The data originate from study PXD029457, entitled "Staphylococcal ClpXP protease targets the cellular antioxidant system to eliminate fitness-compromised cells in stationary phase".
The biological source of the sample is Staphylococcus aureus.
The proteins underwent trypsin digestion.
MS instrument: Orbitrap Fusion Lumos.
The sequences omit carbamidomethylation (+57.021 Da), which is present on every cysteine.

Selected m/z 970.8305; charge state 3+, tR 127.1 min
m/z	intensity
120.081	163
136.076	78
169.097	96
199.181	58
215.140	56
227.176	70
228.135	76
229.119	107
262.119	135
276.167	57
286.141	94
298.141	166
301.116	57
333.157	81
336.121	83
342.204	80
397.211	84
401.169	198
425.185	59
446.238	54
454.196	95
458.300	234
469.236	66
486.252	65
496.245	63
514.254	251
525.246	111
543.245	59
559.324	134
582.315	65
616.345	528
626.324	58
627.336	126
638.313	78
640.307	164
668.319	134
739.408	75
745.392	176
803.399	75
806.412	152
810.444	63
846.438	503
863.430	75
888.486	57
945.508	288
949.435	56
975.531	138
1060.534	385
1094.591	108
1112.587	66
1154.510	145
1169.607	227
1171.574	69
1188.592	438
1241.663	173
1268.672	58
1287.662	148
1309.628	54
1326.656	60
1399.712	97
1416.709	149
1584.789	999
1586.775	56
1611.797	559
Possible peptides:
- GDLDLIILNFANPDMVGHSGMLEPTIK (prob. 0.99)
Modified residues: none | Chemical formula: C129H208N32O40S2 | Theoretical neutral mass: 2909.4667 Da | Precursor mass error: +1.0 ppm | Explained intensity: 29% | Source protein: 2,3-bisphosphoglycerate-independent phosphoglycerate mutase (gpmI, P64269) | Location: 384-410 | Taxon: Staphylococcus aureus | Neutral mass: 2909.470 Da | Order not shown by the fragments: G1-L3, I7-A11, P13-D14, G20-E23, P24-K27
Fragment assignments: 458.300 = y4 | 888.486 = y8 | 975.531 = y9 | 1112.587 = y10 | 1169.607 = y11 | 1268.672 = y12 | 1399.712 = y13 | 1611.797 = y15 | 806.412 = y15++ | 863.430 = y16++ | 286.141 = b3 | 401.169 = b4 | 514.254 = b5 | 627.336 = b6 | 342.204 = y6-NH3++ | 626.324 = y12-NH3++ | 496.245 = b5-H2O | 333.157 = int NFA | 120.081 = imm F